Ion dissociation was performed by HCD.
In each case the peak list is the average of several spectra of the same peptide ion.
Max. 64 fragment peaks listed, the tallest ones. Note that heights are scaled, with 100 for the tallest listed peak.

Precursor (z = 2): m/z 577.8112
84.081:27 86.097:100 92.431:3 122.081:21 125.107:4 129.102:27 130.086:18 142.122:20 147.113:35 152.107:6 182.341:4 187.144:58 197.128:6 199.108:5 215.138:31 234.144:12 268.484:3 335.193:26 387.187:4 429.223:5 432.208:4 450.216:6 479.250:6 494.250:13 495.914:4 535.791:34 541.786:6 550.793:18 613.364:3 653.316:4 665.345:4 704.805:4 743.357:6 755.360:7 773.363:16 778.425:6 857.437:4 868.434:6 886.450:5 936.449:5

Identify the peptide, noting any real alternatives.
#1 LTISK[Hex]DTSK: 99%

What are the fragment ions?
84.081: K-NH3 immonium, 86.097: L/I immonium, 129.102: y1-H2O, 130.086: y1-NH3, 147.113: y1, 187.144: a2, 197.128: b2-H2O, 215.138: b2, 234.144: y2, 335.193: y3, 432.208: y4-H2O, 450.216: y4

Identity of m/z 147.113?
m/z 147.113 corresponds to y1, i.e. the last residue (K), charge 1+.